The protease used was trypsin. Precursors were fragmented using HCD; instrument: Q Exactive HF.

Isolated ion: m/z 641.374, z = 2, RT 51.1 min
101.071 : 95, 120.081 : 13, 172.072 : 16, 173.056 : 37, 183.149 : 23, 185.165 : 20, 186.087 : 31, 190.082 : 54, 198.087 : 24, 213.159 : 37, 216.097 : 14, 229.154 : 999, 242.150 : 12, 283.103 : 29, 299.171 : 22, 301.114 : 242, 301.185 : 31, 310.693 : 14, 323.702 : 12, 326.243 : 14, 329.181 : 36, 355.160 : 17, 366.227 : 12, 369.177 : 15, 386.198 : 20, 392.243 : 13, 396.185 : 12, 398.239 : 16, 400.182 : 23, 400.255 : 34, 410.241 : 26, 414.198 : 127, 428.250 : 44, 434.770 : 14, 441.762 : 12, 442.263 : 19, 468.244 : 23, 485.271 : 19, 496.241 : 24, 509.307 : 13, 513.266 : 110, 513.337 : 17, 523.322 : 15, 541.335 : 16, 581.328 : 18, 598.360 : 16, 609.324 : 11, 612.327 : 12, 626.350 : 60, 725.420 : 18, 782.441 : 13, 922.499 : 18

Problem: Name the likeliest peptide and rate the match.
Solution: DGQIVIVGTGLPL
Match confidence: firm

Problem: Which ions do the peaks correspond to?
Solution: 229.154 y2, 173.056 b2, 301.114 b3, 414.198 b4, 513.266 b5, 626.350 b6, 725.420 b7, 782.441 b8, 283.103 b3-H2O, 396.185 b4-H2O, 496.241 b5-NH3, 609.324 b6-NH3, 922.499 b10-H2O, 485.271 a5, 185.165 int IV-CO, 186.087 int GQ, 198.087 int GTG-H2O, 213.159 int IV, 216.097 int GTG, 242.150 int QI, 299.171 int GQI, 326.243 int IVI, 329.181 int GTGL, 398.239 int GQIV, 101.071 immonium Q

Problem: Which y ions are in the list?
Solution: y2.